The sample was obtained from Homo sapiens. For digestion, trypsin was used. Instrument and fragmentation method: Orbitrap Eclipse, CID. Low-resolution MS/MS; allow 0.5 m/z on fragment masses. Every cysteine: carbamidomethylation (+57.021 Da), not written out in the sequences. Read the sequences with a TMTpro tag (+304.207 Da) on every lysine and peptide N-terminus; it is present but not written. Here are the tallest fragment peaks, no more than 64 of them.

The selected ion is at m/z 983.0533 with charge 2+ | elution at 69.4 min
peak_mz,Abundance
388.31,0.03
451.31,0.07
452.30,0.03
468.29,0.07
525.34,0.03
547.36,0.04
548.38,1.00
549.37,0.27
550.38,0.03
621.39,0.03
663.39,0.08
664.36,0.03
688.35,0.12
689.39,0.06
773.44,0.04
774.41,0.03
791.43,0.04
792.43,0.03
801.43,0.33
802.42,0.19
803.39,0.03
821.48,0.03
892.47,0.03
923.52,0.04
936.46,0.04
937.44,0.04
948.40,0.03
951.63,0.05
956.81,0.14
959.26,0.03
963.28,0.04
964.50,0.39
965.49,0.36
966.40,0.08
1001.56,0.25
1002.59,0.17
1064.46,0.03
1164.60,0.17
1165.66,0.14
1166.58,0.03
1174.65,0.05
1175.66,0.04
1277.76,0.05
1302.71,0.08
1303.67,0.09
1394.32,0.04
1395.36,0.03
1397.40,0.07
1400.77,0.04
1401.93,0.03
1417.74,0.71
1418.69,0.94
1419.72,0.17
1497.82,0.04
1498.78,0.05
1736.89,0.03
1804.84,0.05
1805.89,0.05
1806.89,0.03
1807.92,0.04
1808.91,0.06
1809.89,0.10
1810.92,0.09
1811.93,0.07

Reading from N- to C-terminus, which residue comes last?
Lysine, i.e. K.

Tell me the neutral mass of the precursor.
Take the m/z, subtract 1.00728, multiply what remains by 2, and you get 1964.092 Da.

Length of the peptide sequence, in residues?
Peptide length = 11 residues.

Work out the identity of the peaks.
451.31 (y1 +K), 548.38 (y2 +P), 663.39 (y3 +D), 791.43 (y4 +Q), 1001.56 (y6 +PL), 1164.60 (y7 +Y), 1277.76 (y8 +I), 468.29 (b1 +Y), 525.34 (b2 +G), 688.35 (b3 +Y), 801.43 (b4 +I), 964.50 (b5 +Y), 1174.65 (b7 +PL), 1302.71 (b8 +Q), 1417.74 (b9 +D), 1400.77 (b9-NH3), 936.46 (a5), 452.30 (y1 13C), 549.37 (y2 13C), 664.36 (y3 13C), 689.39 (b3 13C), 802.42 (b4 13C), 1002.59 (y6 13C), 1165.66 (y7 13C), 1175.66 (b7 13C), 1401.93 (b9-NH3 13C)

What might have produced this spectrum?
YGYIYPLQDPK (99%)

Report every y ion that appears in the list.
y1, y2, y3, y4, y6, y7 and y8.

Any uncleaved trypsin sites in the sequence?
There are none.